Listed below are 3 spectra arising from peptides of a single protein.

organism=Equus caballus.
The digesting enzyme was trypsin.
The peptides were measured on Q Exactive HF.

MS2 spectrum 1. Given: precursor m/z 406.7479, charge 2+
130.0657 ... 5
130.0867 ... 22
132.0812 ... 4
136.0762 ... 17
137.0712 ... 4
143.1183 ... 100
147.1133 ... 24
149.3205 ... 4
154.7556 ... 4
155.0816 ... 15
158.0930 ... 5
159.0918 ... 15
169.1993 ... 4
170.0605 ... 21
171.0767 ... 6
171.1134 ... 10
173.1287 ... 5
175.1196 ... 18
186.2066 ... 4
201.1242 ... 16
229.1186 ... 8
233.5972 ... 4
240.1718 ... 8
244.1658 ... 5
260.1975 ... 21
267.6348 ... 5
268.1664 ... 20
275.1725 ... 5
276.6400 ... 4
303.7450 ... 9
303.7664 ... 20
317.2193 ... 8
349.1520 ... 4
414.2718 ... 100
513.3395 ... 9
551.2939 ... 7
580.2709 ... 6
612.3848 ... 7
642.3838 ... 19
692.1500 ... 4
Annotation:
147.1133  y(1) +K
260.1975  y(2) +L
317.2193  y(3) +G
414.2718  y(4) +P
513.3395  y(5) +V
642.3838  y(6) +E
171.1134  b(2) +AV
130.0867  y(1)-NH3
143.1183  a(2)
155.0816  int. PG
201.1242  int. VE-CO
229.1186  int. VE
268.1664  int. PGL
Top candidate: AVEVPGLK
Confidence: 99%

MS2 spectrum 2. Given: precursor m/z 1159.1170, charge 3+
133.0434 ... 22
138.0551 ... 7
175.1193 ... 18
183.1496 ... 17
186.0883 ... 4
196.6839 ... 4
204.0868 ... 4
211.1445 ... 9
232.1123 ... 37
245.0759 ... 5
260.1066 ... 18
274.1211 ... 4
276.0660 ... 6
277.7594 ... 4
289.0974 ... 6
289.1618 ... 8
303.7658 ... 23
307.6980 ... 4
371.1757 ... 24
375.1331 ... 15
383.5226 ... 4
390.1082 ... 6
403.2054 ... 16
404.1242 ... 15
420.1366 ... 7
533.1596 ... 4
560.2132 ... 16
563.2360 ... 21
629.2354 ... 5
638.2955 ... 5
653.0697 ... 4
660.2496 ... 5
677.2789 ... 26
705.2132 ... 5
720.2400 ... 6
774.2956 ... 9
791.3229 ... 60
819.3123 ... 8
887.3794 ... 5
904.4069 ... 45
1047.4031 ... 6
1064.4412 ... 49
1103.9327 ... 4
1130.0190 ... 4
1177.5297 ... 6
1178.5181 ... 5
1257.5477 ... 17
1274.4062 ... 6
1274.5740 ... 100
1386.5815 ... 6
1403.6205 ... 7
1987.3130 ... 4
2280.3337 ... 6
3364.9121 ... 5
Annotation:
175.1193  y(1) +R
289.1618  y(2) +N
403.2054  y(3) +N
563.2360  y(4) +C[Carbamidomethyl]
677.2789  y(5) +N
791.3229  y(6) +N
904.4069  y(7) +L
1064.4412  y(8) +C[Carbamidomethyl]
1177.5297  y(9) +L
1274.5740  y(10) +P
1403.6205  y(11) +E
260.1066  b(2) +C[Carbamidomethyl]V
375.1331  b(3) +D
560.2132  b(5) +GQ
720.2400  b(6) +C[Carbamidomethyl]
819.3123  b(7) +V
660.2496  y(5)-NH3
774.2956  y(6)-NH3
887.3794  y(7)-NH3
1047.4031  y(8)-NH3
1257.5477  y(10)-NH3
1386.5815  y(11)-NH3
133.0434  a(1)
232.1123  a(2)
183.1496  int. PL-CO
186.0883  int. GQ
211.1445  int. PL
245.0759  int. ED
274.1211  int. LC[Carbamidomethyl]
276.0660  int. DC[Carbamidomethyl]
289.0974  int. QC[Carbamidomethyl]
371.1757  int. PLC[Carbamidomethyl]
390.1082  int. DC[Carbamidomethyl]N
404.1242  int. C[Carbamidomethyl]QD
420.1366  int. C[Carbamidomethyl]VC[Carbamidomethyl]
Top candidate: C[Carbamidomethyl]VDGQC[Carbamidomethyl]VC[Carbamidomethyl]QDGFAGEDC[Carbamidomethyl]NEPLC[Carbamidomethyl]LNNC[Carbamidomethyl]NNR
Confidence: 99%

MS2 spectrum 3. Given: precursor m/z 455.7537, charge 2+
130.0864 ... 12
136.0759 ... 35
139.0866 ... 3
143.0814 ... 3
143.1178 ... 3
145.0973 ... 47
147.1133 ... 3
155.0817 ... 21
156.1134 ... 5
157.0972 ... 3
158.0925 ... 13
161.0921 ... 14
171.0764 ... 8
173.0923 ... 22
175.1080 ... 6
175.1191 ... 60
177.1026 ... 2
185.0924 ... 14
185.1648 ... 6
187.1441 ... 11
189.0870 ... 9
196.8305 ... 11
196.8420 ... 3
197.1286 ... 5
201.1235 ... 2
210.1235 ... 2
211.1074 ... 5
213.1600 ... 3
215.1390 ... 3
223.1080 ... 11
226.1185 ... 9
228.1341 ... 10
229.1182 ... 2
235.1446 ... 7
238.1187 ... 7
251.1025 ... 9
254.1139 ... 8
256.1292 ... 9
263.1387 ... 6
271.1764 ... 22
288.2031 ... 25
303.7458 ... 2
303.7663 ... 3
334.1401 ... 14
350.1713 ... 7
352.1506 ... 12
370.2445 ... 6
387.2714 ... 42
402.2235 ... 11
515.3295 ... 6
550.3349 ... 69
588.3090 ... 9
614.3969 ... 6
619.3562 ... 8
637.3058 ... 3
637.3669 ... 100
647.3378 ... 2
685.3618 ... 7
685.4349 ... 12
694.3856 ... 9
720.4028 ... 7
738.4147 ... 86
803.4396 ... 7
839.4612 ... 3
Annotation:
175.1191  y(1) +R
288.2031  y(2) +L
387.2714  y(3) +V
550.3349  y(4) +Y
637.3669  y(5) +S
738.4147  y(6) +T
839.4612  y(7) +T
173.0923  b(2) +AT
158.0925  y(1)-NH3
271.1764  y(2)-NH3
370.2445  y(3)-NH3
619.3562  y(5)-H2O
720.4028  y(6)-H2O
155.0817  b(2)-H2O
256.1292  b(3)-H2O
145.0973  a(2)
161.0921  int. TS-CO
171.0764  int. TS-H2O
185.1648  int. VL-CO
189.0870  int. TS
213.1600  int. VL
223.1080  int. SY-CO
235.1446  int. YV-CO
251.1025  int. SY
263.1387  int. YV
334.1401  int. TSY-H2O
350.1713  int. SYV
352.1506  int. TSY
136.0759  Y immonium
Top candidate: ATTSYVLR
Confidence: 99%

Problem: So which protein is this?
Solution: Tenascin (TNC, A0A3Q2HD92).